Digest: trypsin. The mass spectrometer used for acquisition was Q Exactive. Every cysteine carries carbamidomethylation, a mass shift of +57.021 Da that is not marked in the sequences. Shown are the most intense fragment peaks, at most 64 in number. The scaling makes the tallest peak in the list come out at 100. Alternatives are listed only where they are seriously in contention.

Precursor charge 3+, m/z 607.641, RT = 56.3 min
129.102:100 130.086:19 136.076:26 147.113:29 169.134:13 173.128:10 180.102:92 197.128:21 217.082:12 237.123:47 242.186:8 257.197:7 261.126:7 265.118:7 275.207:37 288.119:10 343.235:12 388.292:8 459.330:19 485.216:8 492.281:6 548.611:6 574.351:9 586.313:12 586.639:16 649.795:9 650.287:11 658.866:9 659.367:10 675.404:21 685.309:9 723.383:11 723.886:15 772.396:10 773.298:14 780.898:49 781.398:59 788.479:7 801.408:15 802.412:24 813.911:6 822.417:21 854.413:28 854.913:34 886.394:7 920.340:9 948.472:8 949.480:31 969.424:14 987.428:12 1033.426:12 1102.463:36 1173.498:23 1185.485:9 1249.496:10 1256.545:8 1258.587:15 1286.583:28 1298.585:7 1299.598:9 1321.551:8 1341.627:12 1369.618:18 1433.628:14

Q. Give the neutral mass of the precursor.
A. In daltons, 1819.901, from (m/z − 1.00728) × 3.

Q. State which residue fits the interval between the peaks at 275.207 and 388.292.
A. The gap is 113.085, which matches leucine or isoleucine (L/I), residue mass 113.084.

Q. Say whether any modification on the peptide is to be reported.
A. Yes - oxidation on M2.

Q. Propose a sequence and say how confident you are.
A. LM(ox)DENREEITDALKK (0.99)

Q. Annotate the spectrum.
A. {"y1-H2O": 129.102, "y13++ M+1": 781.398, "y13++": 780.898, "y2": 275.207, "y14++ M+1": 854.913, "y1": 147.113, "y14++": 854.413, "y14-CH4SO++": 822.417, "b2-CH4SO": 197.128, "y6": 675.404, "y1-NH3": 130.086, "y4": 459.330, "b12-CH4SO": 1369.618, "y12++ M+1": 723.886, "b12": 1433.628, "b8-CH4SO": 969.424, "b8": 1033.426, "y12++": 723.383, "int. TDA": 288.119, "y11++ M+1": 659.367, "y11++": 658.866, "y5": 574.351, "b11-CH4SO M+1": 1299.598, "y3": 388.292, "y2-H2O": 257.197, "b2": 261.126, "y7": 788.479, "b11-CH4SO": 1298.585}